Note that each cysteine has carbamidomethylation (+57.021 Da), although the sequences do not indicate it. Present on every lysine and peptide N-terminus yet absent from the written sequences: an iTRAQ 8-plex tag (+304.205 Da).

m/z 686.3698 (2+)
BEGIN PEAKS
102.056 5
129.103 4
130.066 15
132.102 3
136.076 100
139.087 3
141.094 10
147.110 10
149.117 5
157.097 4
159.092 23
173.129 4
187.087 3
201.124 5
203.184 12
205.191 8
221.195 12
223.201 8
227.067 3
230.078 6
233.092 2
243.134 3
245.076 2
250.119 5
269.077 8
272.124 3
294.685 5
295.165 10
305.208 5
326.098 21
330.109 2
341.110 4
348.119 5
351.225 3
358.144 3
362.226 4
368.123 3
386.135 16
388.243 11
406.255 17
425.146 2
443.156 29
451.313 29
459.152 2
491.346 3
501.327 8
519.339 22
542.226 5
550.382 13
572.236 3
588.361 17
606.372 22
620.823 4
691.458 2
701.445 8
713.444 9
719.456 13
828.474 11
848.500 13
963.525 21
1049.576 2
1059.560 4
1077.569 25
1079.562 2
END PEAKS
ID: TISLEDNYL
Match probability: 99%
Modifications: only the fixed ones | Formula: C54[13C]7H98N13[15N]O21 | Calculated mass: 1370.7236 Da | Precursor mass error: +1.0 ppm | Share of listed intensity explained: 49% | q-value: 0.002 | From protein: Oplophorus-luciferin 2-monooxygenase non-catalytic subunit (C7M84_006288, A0A3R7P4H1) | Location: 239-247 | Taxon: Penaeus vannamei
Labelled peaks:
132.10  y1
295.17  y2
406.26  b1
519.34  b2
606.37  b3
719.46  b4
848.50  b5
963.53  b6
1077.57  b7
501.33  b2-H2O
588.36  b3-H2O
701.45  b4-H2O
1059.56  b7-H2O
491.35  a2
691.46  a4
1049.58  a7
173.13  internal-IS-CO
201.12  internal-IS
227.07  internal-ED-H2O
230.08  internal-DN
243.13  internal-LE
245.08  internal-ED
102.06  Imm-E
136.08  Imm-Y

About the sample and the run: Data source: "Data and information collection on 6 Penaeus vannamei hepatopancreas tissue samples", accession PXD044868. Material from Penaeus vannamei was analysed. Recorded for this sample: material: hepatopancreas; treatment: white spot syndrome virus infection; time: 12 h post infection. Digestion enzyme: trypsin. Measurements were performed with Q Exactive HF as the instrument.